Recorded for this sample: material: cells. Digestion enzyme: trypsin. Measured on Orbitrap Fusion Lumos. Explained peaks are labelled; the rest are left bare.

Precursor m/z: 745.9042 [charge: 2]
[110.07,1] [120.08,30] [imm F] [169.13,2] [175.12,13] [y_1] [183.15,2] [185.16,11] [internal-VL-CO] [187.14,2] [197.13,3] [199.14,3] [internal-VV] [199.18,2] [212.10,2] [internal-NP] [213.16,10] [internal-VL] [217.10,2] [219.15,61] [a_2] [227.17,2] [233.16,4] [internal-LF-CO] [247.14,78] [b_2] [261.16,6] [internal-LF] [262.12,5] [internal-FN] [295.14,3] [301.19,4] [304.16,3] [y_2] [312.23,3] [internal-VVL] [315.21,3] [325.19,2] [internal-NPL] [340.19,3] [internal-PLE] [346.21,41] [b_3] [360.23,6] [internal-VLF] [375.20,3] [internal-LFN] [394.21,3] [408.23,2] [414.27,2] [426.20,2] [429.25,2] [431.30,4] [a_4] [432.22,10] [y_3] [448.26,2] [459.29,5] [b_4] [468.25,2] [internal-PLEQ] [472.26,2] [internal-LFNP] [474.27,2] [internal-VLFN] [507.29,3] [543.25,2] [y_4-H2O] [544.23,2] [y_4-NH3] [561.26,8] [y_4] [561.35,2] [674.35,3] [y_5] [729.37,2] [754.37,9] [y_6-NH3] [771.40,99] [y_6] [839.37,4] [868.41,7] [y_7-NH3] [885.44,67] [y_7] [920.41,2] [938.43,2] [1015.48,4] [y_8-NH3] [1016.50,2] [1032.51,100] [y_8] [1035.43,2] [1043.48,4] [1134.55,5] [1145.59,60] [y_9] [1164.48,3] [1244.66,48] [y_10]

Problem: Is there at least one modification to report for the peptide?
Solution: No, nothing to report.

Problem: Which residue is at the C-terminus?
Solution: R, that is, arginine.

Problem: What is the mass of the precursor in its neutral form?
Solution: 1489.794 Da, calculated as (m/z − 1.00728) × 2.

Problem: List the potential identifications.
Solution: FVVLFNPLEQER, very high, 99%

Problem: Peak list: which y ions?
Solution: y1, y2, y3, y4, y5, y6, y7, y8, y9 and y10.